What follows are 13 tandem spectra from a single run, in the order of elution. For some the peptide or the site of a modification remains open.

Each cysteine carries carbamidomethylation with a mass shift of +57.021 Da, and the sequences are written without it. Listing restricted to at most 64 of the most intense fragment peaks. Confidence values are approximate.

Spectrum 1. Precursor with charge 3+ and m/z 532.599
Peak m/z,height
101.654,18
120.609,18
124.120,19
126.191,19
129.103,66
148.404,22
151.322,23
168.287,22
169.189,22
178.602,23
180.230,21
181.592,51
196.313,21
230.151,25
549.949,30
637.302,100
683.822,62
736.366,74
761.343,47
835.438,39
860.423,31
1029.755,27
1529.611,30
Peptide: TKIEECVVCSDKK [highly likely]
PTMs: only the fixed ones
Chemical formula: C65H114N18O24S2
Fragment matches: y1-H2O 129.103 | b2 230.151 | y5 637.302 | y11(2+) 683.822 | y6 736.366 | b6 761.343 | y7 835.438 | b7 860.423

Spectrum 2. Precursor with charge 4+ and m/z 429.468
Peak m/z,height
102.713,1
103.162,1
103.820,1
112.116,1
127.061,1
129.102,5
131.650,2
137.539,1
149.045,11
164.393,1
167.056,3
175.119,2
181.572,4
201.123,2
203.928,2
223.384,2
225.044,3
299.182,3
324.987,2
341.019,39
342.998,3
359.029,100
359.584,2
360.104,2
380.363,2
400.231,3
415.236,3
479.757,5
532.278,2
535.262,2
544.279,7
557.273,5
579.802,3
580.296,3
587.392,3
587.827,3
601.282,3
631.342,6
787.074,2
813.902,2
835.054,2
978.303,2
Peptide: RAAEEAEEARVQAER [highly likely]
PTMs: none
Chemical formula: C68H115N25O27
Fragment matches: y1 175.119 | b3 299.182 | y7(2+) 415.236 | y8(2+) 479.757 | y9(2+) 544.279 | b5 557.273 | y10(2+) 579.802

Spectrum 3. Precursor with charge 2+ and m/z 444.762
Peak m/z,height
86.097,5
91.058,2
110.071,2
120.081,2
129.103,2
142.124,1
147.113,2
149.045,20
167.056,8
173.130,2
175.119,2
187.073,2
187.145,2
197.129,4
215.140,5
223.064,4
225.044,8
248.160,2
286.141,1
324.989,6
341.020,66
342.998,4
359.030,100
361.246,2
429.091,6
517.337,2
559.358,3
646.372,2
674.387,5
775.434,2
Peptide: LTDTVAIR [highly likely]
PTMs: none
Chemical formula: C38H69N11O13
Fragment matches: L/I immonium 86.097 | y1 175.119 | a2 187.145 | b2-H2O 197.129 | b2 215.140 | y5 559.358 | y6 674.387 | y7 775.434

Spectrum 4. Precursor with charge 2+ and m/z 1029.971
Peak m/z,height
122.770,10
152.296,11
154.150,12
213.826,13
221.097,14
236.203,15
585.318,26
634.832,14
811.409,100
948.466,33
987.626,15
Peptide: LSGGGGESDGFFHPEGQPQR [about even]
Fragment matches: y5 585.318 | y7 811.409 | y8 948.466

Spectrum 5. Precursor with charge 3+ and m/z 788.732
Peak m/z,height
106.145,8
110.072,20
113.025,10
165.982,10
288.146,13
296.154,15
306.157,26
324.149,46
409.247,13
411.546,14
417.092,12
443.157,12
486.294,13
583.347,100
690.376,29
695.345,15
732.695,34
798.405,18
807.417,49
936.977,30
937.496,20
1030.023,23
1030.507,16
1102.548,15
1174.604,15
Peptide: APHWTSAPLTEASAHSHPPEIK [highly likely]
PTMs: none
Chemical formula: C106H158N30O32
Fragment matches: H immonium 110.072 | b3-H2O 288.146 | internal-HW-CO 296.154 | b3 306.157 | internal-HW 324.149 | y4 486.294 | y5 583.347 | y15-H2O(2+) 798.405 | y15(2+) 807.417 | y18(2+) 936.977 | y19(2+) 1030.023

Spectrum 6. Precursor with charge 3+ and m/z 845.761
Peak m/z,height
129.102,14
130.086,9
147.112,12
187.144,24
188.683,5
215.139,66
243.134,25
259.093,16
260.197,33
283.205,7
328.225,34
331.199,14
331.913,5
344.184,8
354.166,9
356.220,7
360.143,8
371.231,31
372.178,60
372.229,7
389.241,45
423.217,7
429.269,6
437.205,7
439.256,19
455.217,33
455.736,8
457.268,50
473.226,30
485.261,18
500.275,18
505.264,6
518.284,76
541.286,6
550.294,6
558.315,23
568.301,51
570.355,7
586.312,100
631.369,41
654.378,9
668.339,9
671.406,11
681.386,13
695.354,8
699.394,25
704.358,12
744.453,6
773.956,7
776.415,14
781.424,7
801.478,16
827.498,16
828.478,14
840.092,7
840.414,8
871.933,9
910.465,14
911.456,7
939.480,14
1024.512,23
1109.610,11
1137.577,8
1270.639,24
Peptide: RPEPSTLENITDDKYATVSSPSK [highly likely]
PTMs: none
Chemical formula: C108H175N29O41
Fragment matches: y1-H2O 129.102 | y1-NH3 130.086 | y1 147.112 | y3 331.199 | y7-H2O(2+) 344.184 | b8(2+) 455.736 | y5 505.264 | b6 668.339 | y8 776.415 | b7 781.424 | p-NH3(3+) 840.092 | b8 910.465 | y9 939.480 | b9 1024.512

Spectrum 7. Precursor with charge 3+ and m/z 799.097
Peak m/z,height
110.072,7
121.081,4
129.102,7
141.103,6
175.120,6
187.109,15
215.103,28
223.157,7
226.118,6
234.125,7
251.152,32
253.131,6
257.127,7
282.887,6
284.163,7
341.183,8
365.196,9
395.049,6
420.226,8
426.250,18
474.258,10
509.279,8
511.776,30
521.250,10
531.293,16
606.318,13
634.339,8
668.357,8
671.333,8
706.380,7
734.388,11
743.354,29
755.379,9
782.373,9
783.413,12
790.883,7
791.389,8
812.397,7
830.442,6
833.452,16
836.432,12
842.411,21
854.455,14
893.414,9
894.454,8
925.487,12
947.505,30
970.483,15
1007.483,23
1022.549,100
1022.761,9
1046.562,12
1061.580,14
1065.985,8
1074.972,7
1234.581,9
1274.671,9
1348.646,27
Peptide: DVLPDKPAPGAVNVPAAGSHLGQGK [highly likely]
PTMs: none
Chemical formula: C105H171N31O33
Fragment matches: H immonium 110.072 | y1-H2O 129.102 | a2 187.109 | b2 215.103 | internal-HL-CO 223.157 | internal-HL 251.152 | internal-PDK 341.183 | internal-PDKPA 509.279 | y11(2+) 511.776 | internal-PAAGSH 521.250 | b11(2+) 531.293 | b6 668.357 | y8 783.413 | y9-H2O 836.432 | y9 854.455 | y10 925.487 | b20(2+) 947.505 | y11 1022.549 | b11 1061.580 | b13 1274.671

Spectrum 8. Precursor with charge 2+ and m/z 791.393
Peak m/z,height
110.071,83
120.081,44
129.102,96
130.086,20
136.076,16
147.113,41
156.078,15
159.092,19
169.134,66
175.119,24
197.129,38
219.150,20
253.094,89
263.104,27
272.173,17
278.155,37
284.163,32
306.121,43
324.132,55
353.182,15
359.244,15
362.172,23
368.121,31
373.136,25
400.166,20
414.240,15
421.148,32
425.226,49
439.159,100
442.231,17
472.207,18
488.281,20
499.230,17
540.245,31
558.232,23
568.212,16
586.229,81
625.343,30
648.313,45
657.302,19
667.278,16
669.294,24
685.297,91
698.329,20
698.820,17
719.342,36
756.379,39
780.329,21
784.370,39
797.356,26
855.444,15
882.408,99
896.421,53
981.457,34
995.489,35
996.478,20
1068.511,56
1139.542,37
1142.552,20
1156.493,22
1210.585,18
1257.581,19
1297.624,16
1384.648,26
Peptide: PVSSAASVYAGAGGSGSR as its M+1 isotope [highly likely]
PTMs: none
Chemical formula: C65H105N21O25
Fragment matches: Y immonium 136.076 | a2 169.134 | y1 175.119 | b2 197.129 | b3 284.163 | b4-H2O 353.182 | b5 442.231 | y8 648.313 | y9 719.342 | y10 882.408 | y12 1068.511 | y13 1139.542 | y14 1210.585 | y15 1297.624 | y16 1384.648

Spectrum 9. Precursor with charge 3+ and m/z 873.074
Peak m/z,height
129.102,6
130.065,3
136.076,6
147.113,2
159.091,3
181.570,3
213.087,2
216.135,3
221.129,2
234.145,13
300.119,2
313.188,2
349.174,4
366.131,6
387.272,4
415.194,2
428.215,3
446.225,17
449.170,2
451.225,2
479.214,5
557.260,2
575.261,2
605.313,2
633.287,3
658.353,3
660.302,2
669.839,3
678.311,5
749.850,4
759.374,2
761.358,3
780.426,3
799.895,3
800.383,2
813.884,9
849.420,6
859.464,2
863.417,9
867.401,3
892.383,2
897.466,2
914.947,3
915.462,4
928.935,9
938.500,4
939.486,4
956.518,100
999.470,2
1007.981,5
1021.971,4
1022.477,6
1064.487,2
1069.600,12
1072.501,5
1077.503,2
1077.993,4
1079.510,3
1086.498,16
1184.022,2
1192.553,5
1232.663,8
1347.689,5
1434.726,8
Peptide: EERPGREEILECQVMWEPDSK [almost certain]
PTMs: only the fixed ones
Chemical formula: C110H173N31O39S2
Fragment matches: y1-H2O 129.102 | y1 147.113 | W immonium 159.091 | y2-H2O 216.135 | y2 234.145 | internal-PDS 300.119 | y3 349.174 | b3 415.194 | y4-H2O 428.215 | y4 446.225 | y5-H2O 557.260 | y5 575.261 | b10(2+) 605.313 | b11(2+) 669.839 | b12(2+) 749.850 | y6 761.358 | b13(2+) 813.884 | b14(2+) 863.417 | p-NH3(3+) 867.401 | y7 892.383 | b15(2+) 928.935 | b16(2+) 1021.971 | b16(2+) iso1 1022.477 | b17-H2O(2+) 1077.503 | b17-NH3(2+) 1077.993 | b9-NH3 1079.510 | b17(2+) 1086.498 | b19-NH3(2+) 1184.022 | b19(2+) 1192.553
Another precursor seems to contribute: IAQSDYIPTQQDVLR [z=2] - b3 313.188 | y3 387.272 | b6 678.311 | y7 859.464 | y8 956.518 | y9 1069.600 | y10 1232.663 | y11 1347.689 | y12 1434.726

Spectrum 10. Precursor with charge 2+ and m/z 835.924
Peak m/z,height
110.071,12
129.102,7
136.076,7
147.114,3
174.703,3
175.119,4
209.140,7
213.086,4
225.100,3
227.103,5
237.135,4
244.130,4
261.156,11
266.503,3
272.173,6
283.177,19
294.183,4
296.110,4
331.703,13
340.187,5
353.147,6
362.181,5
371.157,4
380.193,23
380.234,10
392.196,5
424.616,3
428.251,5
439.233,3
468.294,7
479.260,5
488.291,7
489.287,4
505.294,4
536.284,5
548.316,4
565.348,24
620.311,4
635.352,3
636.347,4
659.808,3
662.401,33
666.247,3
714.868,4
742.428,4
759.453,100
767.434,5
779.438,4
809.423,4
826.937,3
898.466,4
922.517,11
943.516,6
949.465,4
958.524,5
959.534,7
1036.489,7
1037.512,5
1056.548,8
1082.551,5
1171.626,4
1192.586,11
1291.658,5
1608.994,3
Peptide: LEHVGVSLTDDLMNK [almost certain]
PTMs: none
Chemical formula: C71H119N19O25S
Fragment matches: H immonium 110.071 | y1-H2O 129.102 | y1 147.114 | y2-NH3 244.130 | y2 261.156 | b3-H2O 362.181 | b3 380.193 | y3 392.196 | b4 479.260 | b5 536.284 | y5 620.311 | b6 635.352 | y13(2+) 714.868 | y8 949.465 | y9 1036.489 | y11 1192.586 | y12 1291.658

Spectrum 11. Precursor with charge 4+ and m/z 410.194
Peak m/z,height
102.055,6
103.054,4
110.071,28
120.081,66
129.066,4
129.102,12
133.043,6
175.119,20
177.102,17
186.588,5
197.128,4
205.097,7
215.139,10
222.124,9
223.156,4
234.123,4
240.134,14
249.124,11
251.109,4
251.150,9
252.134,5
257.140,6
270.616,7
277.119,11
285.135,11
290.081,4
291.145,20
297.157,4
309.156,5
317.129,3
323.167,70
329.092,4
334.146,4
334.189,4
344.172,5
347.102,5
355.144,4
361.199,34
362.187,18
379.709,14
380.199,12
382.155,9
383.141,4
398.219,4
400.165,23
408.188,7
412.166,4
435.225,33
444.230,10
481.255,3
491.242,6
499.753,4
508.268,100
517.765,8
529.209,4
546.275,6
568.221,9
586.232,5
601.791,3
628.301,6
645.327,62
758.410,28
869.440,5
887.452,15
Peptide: EKCEGFELHFWR [almost certain]
PTMs: only the fixed ones
Chemical formula: C75H104N20O20S
Fragment matches: a1 102.055 | H immonium 110.071 | F immonium 120.081 | C(cam) immonium 133.043 | y1 175.119 | internal-GF-CO 177.102 | internal-GF 205.097 | internal-LH-CO 223.156 | b2-H2O 240.134 | internal-FE-CO 249.124 | internal-LH 251.150 | internal-HF-CO 257.140 | internal-FE 277.119 | internal-HF 285.135 | internal-CE 290.081 | y4(2+) 323.167 | internal-CEG-H2O 329.092 | y2-NH3 344.172 | internal-CEG 347.102 | y2 361.199 | y5(2+) 379.709 | internal-LHF 398.219 | b3-H2O 400.165 | y6-H2O(2+) 435.225 | y6(2+) 444.230 | y3-NH3 491.242 | y3 508.268 | y7(2+) 517.765 | b4-H2O 529.209 | y8(2+) 546.275 | b5-H2O 586.232 | y9-H2O(2+) 601.791 | y4-NH3 628.301 | y4 645.327 | y5 758.410 | y6-H2O 869.440 | y6 887.452

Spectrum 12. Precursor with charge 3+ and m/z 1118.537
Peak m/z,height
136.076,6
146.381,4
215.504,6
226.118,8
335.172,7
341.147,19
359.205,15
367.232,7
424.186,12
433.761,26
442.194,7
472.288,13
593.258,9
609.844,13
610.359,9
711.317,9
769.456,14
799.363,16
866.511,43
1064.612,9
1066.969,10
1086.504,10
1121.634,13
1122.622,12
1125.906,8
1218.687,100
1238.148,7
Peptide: TSSDSALHTSVM[Oxidation]NPSPQDTYPGPTPPSILPSR [highly likely]
PTMs: oxidation on M12
Chemical formula: C143H225N39O52S
Fragment matches: Y immonium 136.076 | internal-PQ 226.118 | internal-PQD 341.147 | y3 359.205 | y8(2+) 433.761 | internal-PQDT 442.194 | y4 472.288 | y12(2+) 609.844 | y7 769.456 | b8 799.363 | y8 866.511 | y10 1064.612 | b11 1086.504 | y11 1121.634 | y12 1218.687

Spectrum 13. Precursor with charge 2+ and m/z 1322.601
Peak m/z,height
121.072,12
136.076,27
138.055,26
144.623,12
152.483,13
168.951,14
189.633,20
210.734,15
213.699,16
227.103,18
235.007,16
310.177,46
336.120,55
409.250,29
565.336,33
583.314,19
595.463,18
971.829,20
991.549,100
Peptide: AAYGDLSSEEEEENEPESLGVVYK [about even]
Fragment matches: Y immonium 136.076 | internal-EP 227.103 | y2 310.177 | internal-YGD 336.120 | y3 409.250 | y5 565.336 | y9 991.549

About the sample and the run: The material is from Homo sapiens. Cleavage enzyme: trypsin. Tandem mass spectra were obtained on Orbitrap Eclipse by means of HCD fragmentation.